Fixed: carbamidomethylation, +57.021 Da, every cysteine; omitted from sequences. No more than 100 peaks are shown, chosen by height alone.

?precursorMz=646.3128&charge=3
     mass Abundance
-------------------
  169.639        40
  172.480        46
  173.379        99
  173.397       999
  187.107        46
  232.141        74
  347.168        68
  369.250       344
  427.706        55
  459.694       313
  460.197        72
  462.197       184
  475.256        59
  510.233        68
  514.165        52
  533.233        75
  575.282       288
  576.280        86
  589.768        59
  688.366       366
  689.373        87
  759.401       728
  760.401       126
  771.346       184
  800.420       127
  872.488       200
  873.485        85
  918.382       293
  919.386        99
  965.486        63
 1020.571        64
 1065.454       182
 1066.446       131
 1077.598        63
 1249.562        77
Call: AHSDVFNM[+15.9949]FLAILDDGR (99%)
Modifications: oxidation on M8; Elemental formula: C85H129N23O27S; Theoretical neutral mass: 1935.9149 Da; Precursor error: +0.9 ppm; Taxon: Ferrimicrobium acidiphilum
Identified fragments: 232.141 (y2) | 347.168 (y3) | 462.197 (y4) | 575.282 (y5) | 688.366 (y6) | 759.401 (y7) | 872.488 (y8) | 510.233 (b5) | 771.346 (b7) | 918.382 (b8) | 459.694 (b8^2) | 1065.454 (b9) | 533.233 (b9^2) | 589.768 (b10^2) | 1249.562 (b11) | 460.197 (b8^2 M+1) | 689.373 (y6 M+1) | 760.401 (y7 M+1) | 873.485 (y8 M+1) | 919.386 (b8 M+1)

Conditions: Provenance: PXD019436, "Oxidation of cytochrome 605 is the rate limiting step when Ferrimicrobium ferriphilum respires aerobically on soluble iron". Source organism: Ferrimicrobium acidiphilum DSM 19497. Conditions of this sample: run type: fraction series; strain: DSM 19497; material: cells; fraction: basic reverse phase fraction 05. The proteins had been digested by trypsin. Acquired on Orbitrap Fusion with HCD.